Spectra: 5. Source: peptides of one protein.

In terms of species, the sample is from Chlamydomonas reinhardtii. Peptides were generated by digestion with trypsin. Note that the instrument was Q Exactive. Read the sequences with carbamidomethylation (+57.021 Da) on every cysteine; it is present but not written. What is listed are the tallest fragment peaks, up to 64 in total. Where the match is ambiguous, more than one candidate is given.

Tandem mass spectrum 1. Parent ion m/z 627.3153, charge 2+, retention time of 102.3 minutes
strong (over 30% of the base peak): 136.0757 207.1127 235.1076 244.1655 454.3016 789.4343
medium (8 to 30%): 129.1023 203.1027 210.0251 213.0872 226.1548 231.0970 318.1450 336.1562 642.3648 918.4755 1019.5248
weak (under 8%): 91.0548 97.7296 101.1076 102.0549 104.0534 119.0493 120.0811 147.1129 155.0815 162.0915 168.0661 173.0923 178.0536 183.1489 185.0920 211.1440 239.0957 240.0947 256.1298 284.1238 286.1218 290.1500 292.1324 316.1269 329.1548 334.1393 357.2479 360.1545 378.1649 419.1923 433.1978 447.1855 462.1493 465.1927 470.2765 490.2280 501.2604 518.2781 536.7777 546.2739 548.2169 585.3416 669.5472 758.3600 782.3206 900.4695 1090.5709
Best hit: YATEFGMPLPK, 0.99
Interpreted peaks: 101.1076 [immonium K], 102.0549 [immonium E], 104.0534 [immonium M], 120.0811 [immonium F], 129.1023 [y1-H2O], 136.0757 [immonium Y], 147.1129 [y1], 155.0815 [internal-AT-H2O], 173.0923 [internal-AT], 183.1489 [internal-PL-CO], 203.1027 [internal-TE-CO], 207.1127 [a2], 211.1440 [internal-PL], 213.0872 [internal-TE-H2O], 226.1548 [y2-H2O], 231.0970 [internal-TE], 235.1076 [b2], 244.1655 [y2], 286.1218 [internal-GMP], 316.1269 [internal-EFG-H2O], 318.1450 [b3-H2O], 334.1393 [internal-EFG], 336.1562 [b3], 357.2479 [y3], 360.1545 [internal-TEF-H2O], 378.1649 [internal-TEF], 447.1855 [b4-H2O], 454.3016 [y4], 465.1927 [b4], 501.2604 [y9-H2O²⁺], 536.7777 [y10-H2O²⁺], 585.3416 [y5], 642.3648 [y6], 782.3206 [b7-H2O], 789.4343 [y7], 900.4695 [y8-H2O], 918.4755 [y8], 1019.5248 [y9], 1090.5709 [y10]

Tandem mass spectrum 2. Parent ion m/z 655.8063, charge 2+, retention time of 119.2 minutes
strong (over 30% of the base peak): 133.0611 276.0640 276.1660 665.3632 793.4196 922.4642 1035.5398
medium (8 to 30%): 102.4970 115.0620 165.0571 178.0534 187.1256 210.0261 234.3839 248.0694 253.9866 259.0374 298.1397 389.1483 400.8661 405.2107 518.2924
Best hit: DCIEQFLETR, 0.99
Interpreted peaks: 248.0694 [a2], 276.0640 [b2], 276.1660 [y2], 389.1483 [b3], 405.2107 [y3], 518.2924 [y4], 665.3632 [y5], 793.4196 [y6], 922.4642 [y7], 1035.5398 [y8]

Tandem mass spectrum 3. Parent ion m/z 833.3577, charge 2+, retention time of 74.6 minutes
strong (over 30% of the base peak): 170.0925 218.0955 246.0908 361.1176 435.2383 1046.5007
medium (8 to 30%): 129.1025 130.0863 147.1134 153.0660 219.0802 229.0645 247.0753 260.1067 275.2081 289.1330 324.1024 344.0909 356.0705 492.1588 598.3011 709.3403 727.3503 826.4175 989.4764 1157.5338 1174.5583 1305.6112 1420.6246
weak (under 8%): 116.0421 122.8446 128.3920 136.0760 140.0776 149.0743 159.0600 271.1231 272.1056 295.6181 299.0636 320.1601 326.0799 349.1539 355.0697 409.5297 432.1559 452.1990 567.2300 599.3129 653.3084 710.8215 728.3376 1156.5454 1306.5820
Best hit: NMDMQGYVEYCKK, 0.99
Interpreted peaks: 129.1025 [y1-H2O], 130.0863 [y1-NH3], 136.0760 [immonium Y], 147.1134 [y1], 218.0955 [a2], 219.0802 [internal-MD-CO], 229.0645 [b2-NH3], 246.0908 [b2], 247.0753 [internal-MD], 260.1067 [internal-MQ], 275.2081 [y2], 289.1330 [internal-CK], 320.1601 [internal-GYV], 324.1024 [internal-YC], 344.0909 [b3-NH3], 349.1539 [internal-QGY], 361.1176 [b3], 432.1559 [internal-DMQG], 435.2383 [y3], 452.1990 [internal-YCK], 492.1588 [b4], 598.3011 [y4], 653.3084 [y10²⁺], 709.3403 [y5-H2O], 710.8215 [y11²⁺], 727.3503 [y5], 826.4175 [y6], 989.4764 [y7], 1046.5007 [y8], 1156.5454 [y9-H2O], 1157.5338 [y9-NH3], 1174.5583 [y9], 1305.6112 [y10], 1420.6246 [y11]

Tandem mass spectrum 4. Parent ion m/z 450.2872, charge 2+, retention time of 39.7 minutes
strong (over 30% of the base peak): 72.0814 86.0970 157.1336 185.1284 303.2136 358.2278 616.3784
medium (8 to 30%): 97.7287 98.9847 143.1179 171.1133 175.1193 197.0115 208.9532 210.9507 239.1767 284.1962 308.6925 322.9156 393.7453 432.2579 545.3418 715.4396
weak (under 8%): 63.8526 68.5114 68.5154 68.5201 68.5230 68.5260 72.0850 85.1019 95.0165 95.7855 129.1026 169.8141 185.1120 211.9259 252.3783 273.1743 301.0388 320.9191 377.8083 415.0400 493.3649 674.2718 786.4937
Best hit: LAVALEKR, 0.99
Interpreted peaks: 72.0814 [immonium V], 86.0970 [immonium L/I], 143.1179 [internal-AV-CO], 157.1336 [a2], 171.1133 [internal-AV], 175.1193 [y1], 185.1284 [b2], 273.1743 [y4²⁺], 284.1962 [b3], 303.2136 [y2], 308.6925 [y5²⁺], 358.2278 [y6²⁺], 393.7453 [y7²⁺], 432.2579 [y3], 545.3418 [y4], 616.3784 [y5], 715.4396 [y6], 786.4937 [y7]

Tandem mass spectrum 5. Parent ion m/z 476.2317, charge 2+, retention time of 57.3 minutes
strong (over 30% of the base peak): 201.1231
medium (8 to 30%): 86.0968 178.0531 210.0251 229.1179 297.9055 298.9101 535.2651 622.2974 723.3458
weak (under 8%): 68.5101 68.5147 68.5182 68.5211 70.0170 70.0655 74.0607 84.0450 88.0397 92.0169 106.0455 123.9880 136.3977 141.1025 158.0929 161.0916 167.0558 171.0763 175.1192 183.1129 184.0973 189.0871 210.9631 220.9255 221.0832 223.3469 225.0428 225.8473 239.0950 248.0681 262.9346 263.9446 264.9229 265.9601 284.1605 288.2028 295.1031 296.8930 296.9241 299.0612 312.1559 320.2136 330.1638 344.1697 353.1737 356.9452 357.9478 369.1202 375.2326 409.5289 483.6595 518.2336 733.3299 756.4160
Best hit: DLTSCSLR, 0.99
Interpreted peaks: 74.0607 [immonium T], 86.0968 [immonium L/I], 88.0397 [a1], 158.0929 [y1-NH3], 161.0916 [internal-TS-CO], 171.0763 [internal-TS-H2O], 175.1192 [y1], 189.0871 [internal-TS], 201.1231 [a2], 229.1179 [b2], 248.0681 [internal-SC], 288.2028 [y2], 312.1559 [b3-H2O], 330.1638 [b3], 353.1737 [y6-H2O²⁺], 375.2326 [y3], 518.2336 [y4-NH3], 535.2651 [y4], 622.2974 [y5], 723.3458 [y6]

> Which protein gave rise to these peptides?
Uncharacterized protein (CHLRE_12g521050v5, A0A2K3D424).

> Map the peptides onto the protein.
NMDMQGYVEYCKK (80-92), DCIEQFLETR (177-186), YATEFGMPLPK (195-205), LAVALEKR (226-233), DLTSCSLR (234-241).

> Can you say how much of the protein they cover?
The peptides cover 50 of the 334 residues, i.e. 15%.